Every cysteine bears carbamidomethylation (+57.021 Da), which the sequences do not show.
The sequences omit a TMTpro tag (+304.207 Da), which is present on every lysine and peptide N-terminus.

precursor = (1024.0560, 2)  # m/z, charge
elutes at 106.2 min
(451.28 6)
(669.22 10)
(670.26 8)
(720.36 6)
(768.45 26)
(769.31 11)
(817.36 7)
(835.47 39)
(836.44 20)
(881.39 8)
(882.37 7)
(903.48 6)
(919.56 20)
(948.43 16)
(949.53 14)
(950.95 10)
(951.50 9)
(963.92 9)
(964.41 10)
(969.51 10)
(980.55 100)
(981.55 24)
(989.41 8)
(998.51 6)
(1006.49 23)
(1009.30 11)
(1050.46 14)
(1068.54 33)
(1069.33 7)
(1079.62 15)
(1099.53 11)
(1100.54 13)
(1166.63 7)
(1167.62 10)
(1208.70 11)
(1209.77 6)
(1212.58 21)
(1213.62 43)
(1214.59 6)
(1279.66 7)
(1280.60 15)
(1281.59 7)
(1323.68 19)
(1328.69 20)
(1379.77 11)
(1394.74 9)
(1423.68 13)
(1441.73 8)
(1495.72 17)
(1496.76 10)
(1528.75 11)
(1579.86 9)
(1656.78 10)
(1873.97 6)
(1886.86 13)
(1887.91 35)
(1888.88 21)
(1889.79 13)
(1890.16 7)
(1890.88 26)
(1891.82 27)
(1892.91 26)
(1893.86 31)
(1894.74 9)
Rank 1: SQSLDLAFLVAEMYR (55%); else none of these (45%)
Ion assignments:
(451.28 6) y3-H2O
(669.22 10) y5
(670.26 8) none
(720.36 6) b4
(768.45 26) y6
(769.31 11) y6 iso1
(817.36 7) b5-H2O
(835.47 39) b5
(836.44 20) b5 iso1
(881.39 8) y7
(882.37 7) none
(903.48 6) none
(919.56 20) none
(948.43 16) b6
(949.53 14) none
(950.95 10) none
(951.50 9) none
(963.92 9) none
(964.41 10) none
(969.51 10) none
(980.55 100) none
(981.55 24) none
(989.41 8) none
(998.51 6) none
(1006.49 23) none
(1009.30 11) none
(1050.46 14) none
(1068.54 33) none
(1069.33 7) none
(1079.62 15) none
(1099.53 11) y9
(1100.54 13) none
(1166.63 7) b8
(1167.62 10) none
(1208.70 11) none
(1209.77 6) none
(1212.58 21) y10
(1213.62 43) none
(1214.59 6) none
(1279.66 7) b9
(1280.60 15) none
(1281.59 7) none
(1323.68 19) none
(1328.69 20) none
(1379.77 11) none
(1394.74 9) none
(1423.68 13) y12-NH3
(1441.73 8) none
(1495.72 17) none
(1496.76 10) none
(1528.75 11) none
(1579.86 9) none
(1656.78 10) none
(1873.97 6) none
(1886.86 13) none
(1887.91 35) none
(1888.88 21) none
(1889.79 13) none
(1890.16 7) none
(1890.88 26) none
(1891.82 27) none
(1892.91 26) none
(1893.86 31) none
(1894.74 9) none

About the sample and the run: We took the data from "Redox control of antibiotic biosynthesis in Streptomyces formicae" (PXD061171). The sample analysed here came from Streptomyces formicae. Conditions of this sample: material: whole-cell biomass; medium: SFM agar; time: 5 days growth. Cleaved with trypsin. The peptide ions were fragmented by CID; the mass spectrometer was Orbitrap Eclipse. MS2 resolution: low (0.5 m/z tolerance).